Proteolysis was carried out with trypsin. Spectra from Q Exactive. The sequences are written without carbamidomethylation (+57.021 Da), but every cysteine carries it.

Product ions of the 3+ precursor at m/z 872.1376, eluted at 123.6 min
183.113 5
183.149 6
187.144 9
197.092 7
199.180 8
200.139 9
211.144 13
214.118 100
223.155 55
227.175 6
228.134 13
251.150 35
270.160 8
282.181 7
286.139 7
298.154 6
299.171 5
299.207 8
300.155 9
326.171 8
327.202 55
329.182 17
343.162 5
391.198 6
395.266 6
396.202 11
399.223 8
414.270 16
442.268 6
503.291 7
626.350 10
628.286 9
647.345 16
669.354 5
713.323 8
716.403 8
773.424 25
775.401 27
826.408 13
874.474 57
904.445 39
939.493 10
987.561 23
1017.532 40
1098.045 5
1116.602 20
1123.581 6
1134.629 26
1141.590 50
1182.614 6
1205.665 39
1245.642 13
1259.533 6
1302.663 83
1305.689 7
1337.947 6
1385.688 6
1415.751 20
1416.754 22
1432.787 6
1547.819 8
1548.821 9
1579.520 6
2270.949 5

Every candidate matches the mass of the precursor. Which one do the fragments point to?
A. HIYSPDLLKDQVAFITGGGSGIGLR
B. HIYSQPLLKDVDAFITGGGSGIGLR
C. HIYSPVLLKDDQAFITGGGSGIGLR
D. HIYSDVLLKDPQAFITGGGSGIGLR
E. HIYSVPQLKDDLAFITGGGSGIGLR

Select A (HIYSPDLLKDQVAFITGGGSGIGLR).

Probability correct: 0.99
Ion assignments: 716.403 is y8; 773.424 is y9; 874.474 is y10; 987.561 is y11; 1134.629 is y12; 1205.665 is y13; 1432.787 is y15; 1547.819 is y16; 251.150 is b2; 713.323 is b6; 826.408 is b7; 939.493 is b8; 1182.614 is b10; 1415.751 is y15-NH3; 396.202 is b3-H2O; 223.155 is a2; 228.134 is internal GIG; 299.171 is internal QVA; 326.171 is internal PDL; 329.182 is internal ITGG; 343.162 is internal DQV; 1416.754 is y15-NH3 isotope; 1548.821 is y16 isotope